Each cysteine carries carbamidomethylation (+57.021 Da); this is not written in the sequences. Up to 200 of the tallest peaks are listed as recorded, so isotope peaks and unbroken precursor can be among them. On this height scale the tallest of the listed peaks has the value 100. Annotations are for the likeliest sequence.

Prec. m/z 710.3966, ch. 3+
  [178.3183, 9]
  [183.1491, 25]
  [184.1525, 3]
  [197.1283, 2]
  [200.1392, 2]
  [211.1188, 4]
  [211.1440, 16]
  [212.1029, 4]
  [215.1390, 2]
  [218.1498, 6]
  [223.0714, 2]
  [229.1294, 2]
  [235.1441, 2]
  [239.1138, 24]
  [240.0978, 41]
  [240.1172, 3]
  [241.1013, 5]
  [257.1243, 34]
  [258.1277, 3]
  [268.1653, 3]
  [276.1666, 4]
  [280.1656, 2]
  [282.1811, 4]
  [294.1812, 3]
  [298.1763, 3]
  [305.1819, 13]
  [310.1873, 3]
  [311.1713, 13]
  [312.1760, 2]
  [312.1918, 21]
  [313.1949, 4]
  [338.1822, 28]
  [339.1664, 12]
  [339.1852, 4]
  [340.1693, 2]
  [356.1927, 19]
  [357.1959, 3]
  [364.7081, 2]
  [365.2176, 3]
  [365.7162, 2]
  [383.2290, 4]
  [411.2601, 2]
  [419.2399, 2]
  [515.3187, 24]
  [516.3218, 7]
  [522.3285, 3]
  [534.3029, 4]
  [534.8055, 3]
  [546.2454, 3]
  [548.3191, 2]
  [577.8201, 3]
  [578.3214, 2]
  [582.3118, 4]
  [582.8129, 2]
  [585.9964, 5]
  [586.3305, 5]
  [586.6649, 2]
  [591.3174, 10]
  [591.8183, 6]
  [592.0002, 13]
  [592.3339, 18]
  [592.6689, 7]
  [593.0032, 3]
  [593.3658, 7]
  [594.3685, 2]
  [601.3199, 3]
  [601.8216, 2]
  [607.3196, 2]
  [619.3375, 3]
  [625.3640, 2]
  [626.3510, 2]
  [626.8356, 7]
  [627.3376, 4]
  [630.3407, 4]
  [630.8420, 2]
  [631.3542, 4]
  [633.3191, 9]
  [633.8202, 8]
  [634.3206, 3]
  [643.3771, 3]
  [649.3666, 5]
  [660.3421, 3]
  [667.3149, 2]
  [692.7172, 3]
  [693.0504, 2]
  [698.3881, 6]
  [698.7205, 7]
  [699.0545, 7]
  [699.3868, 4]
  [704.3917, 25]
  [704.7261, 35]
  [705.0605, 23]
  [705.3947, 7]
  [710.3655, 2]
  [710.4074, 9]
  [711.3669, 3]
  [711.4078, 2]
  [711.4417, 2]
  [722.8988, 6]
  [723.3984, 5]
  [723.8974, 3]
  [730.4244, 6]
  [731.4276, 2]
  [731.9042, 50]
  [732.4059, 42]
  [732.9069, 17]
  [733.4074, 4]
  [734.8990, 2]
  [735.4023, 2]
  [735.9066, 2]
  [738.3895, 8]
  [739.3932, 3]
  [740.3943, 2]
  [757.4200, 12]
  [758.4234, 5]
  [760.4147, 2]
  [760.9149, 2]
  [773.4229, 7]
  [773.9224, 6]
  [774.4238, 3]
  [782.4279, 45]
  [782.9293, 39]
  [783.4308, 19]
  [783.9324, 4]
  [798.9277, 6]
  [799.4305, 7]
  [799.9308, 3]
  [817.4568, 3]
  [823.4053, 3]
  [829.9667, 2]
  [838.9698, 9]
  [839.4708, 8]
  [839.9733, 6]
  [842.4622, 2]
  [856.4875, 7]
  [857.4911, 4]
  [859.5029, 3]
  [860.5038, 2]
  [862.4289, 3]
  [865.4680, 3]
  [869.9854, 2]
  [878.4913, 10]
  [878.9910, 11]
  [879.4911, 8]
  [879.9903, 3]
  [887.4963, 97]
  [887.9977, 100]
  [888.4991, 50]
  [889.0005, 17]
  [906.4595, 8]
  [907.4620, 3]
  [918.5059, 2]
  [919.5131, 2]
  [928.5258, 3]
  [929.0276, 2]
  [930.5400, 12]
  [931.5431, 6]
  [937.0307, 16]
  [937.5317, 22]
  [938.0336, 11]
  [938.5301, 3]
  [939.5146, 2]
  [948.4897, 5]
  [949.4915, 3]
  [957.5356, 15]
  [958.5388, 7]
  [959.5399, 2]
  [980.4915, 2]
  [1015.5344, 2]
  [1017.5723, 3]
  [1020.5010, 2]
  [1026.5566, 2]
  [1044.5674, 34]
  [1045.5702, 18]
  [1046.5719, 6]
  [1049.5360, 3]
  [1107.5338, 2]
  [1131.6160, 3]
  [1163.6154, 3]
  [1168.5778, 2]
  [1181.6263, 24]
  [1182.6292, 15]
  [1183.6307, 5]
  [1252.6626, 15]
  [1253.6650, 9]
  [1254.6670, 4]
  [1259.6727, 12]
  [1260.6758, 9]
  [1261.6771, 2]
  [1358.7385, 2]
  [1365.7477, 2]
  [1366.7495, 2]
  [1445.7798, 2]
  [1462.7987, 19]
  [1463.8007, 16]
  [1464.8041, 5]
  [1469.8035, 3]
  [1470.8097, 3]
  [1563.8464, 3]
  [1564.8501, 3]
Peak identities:
* 218.1498 = y2 +AK
* 305.1819 = y3 +S
* 515.3187 = y5 +PL
* 643.3771 = y6 +Q
* 757.4200 = y7 +N
* 856.4875 = y8 +V
* 957.5356 = y9 +T
* 1044.5674 = y10 +S
* 1181.6263 = y11 +H
* 591.3174 = y11^2
* 1252.6626 = y12 +A
* 626.8356 = y12^2
* 1365.7477 = y13 +I
* 1462.7987 = y14 +P
* 731.9042 = y14^2
* 1563.8464 = y15 +T
* 782.4279 = y15^2
* 838.9698 = y16^2 +I
* 887.4963 = y17^2 +P
* 592.0002 = y17^3
* 937.0307 = y18^2 +V
* 257.1243 = b2 +QQ
* 356.1927 = b3 +V
* 200.1392 = y2-H2O
* 625.3640 = y6-H2O
* 626.3510 = y6-NH3
* 1026.5566 = y10-H2O
* 1163.6154 = y11-H2O
* 582.3118 = y11-H2O^2
* 1445.7798 = y14-NH3
* 722.8988 = y14-H2O^2
* 773.4229 = y15-H2O^2
* 829.9667 = y16-H2O^2
* 878.4913 = y17-H2O^2
* 928.5258 = y18-NH3^2
* 239.1138 = b2-H2O
* 240.0978 = b2-NH3
* 338.1822 = b3-H2O
* 339.1664 = b3-NH3
* 548.3191 = b5-H2O
* 649.3666 = b6-H2O
* 859.5029 = b8-H2O
* 930.5400 = b9-H2O
* 534.3029 = b10-H2O^2
* 577.8201 = b11-H2O^2
* 734.8990 = b14-H2O^2
* 798.9277 = b15-H2O^2
* 229.1294 = a2
* 704.3917 = p-H2O^3
* 183.1491 = int. PI-CO
* 197.1283 = int. VP
* 211.1440 = int. PI
* 215.1390 = int. IT
* 280.1656 = int. PLS-H2O
* 282.1811 = int. PIA
* 294.1812 = int. PIT-H2O
* 298.1763 = int. PLS
* 312.1918 = int. PIT
* 383.2290 = int. TPIA
* 411.2601 = int. VPIT
* 419.2399 = int. PIAH
* 522.3285 = int. PITPI
* 593.3658 = int. PITPIA
* 607.3196 = int. PIAHST
* 184.1525 = int. PI-CO M+1
* 240.1172 = b2-H2O M+1
* 241.1013 = b2-NH3 M+1
* 258.1277 = b2 M+1
* 313.1949 = int. PIT M+1
* 339.1852 = b3-H2O M+1
* 340.1693 = b3-NH3 M+1
* 357.1959 = b3 M+1
* 516.3218 = y5 M+1
* 534.8055 = b10-H2O^2 M+1
* 578.3214 = b11-H2O^2 M+1
* 582.8129 = y11-H2O^2 M+1
* 591.8183 = y11^2 M+1
* 592.3339 = y17^3 M+1
* 592.6689 = y17^3 M+2
* 593.0032 = y17^3 M+3
* 594.3685 = int. PITPIA M+1
* 627.3376 = y12^2 M+1
* 704.7261 = p-H2O^3 M+1
* 705.0605 = p-H2O^3 M+2
* 705.3947 = p-H2O^3 M+3
* 723.3984 = y14-H2O^2 M+1
* 723.8974 = y14-H2O^2 M+2
* 732.4059 = y14^2 M+1
* 732.9069 = y14^2 M+2
* 733.4074 = y14^2 M+3
* 735.4023 = b14-H2O^2 M+1
* 735.9066 = b14-H2O^2 M+2
* 758.4234 = y7 M+1
* 773.9224 = y15-H2O^2 M+1
* 774.4238 = y15-H2O^2 M+2
* 782.9293 = y15^2 M+1
* 783.4308 = y15^2 M+2
* 783.9324 = y15^2 M+3
* 799.4305 = b15-H2O^2 M+1
* 799.9308 = b15-H2O^2 M+2
* 839.4708 = y16^2 M+1
* 839.9733 = y16^2 M+2
* 857.4911 = y8 M+1
* 860.5038 = b8-H2O M+1
* 878.9910 = y17-H2O^2 M+1
* 879.4911 = y17-H2O^2 M+2
* 879.9903 = y17-H2O^2 M+3
* 887.9977 = y17^2 M+1
* 888.4991 = y17^2 M+2
* 889.0005 = y17^2 M+3
* 929.0276 = y18-NH3^2 M+1
* 931.5431 = b9-H2O M+1
* 937.5317 = y18^2 M+1
* 938.0336 = y18^2 M+2
* 938.5301 = y18^2 M+3
* 958.5388 = y9 M+1
* 959.5399 = y9 M+2
* 1045.5702 = y10 M+1
* 1046.5719 = y10 M+2
* 1182.6292 = y11 M+1
* 1183.6307 = y11 M+2
* 1253.6650 = y12 M+1
* 1254.6670 = y12 M+2
* 1366.7495 = y13 M+1
* 1463.8007 = y14 M+1
* 1464.8041 = y14 M+2
* 1564.8501 = y15 M+1
Proposed peptides:
1) QQVPITPIAHSTVNQPLSAK | high, 99%
Modified residues: none
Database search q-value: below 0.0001
Observed mass: 2128.168 Da
Order not shown by the fragments: P16-L17, A19-K20

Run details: The sample: organism: Homo sapiens; method: Orbitrap Fusion Lumos, trypsin digest, EThcD. Proteolysis: trypsin. Fragmentation by HCD.